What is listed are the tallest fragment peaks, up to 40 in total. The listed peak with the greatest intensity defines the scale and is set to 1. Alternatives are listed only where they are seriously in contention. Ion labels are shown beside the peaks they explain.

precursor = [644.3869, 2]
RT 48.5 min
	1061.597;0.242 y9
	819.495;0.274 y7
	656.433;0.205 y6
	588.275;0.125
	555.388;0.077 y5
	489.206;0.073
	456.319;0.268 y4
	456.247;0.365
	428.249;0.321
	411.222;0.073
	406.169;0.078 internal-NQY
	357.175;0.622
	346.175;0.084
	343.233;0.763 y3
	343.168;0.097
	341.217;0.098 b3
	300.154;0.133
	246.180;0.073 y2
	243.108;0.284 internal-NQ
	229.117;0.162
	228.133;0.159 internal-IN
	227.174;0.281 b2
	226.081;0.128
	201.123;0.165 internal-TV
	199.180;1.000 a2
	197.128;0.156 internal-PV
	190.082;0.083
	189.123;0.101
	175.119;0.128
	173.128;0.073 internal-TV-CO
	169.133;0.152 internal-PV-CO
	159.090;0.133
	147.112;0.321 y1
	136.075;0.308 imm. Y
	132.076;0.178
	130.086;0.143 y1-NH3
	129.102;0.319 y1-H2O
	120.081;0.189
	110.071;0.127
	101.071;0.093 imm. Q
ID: LINQYTVLPVK (confidence 99%)
Modifications: none
Calculated monoisotopic mass: 1286.7598 Da
Protein: ATP-dependent zinc metalloprotease FtsH (ftsH, A0A6B9XNC3)
Position in protein: 613-623

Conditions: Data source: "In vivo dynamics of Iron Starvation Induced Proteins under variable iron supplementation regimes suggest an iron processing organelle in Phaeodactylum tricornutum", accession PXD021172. The sample material stems from Phaeodactylum tricornutum. Experimental condition: material: cells. Proteins were proteolysed with trypsin. The data come from Q Exactive Plus.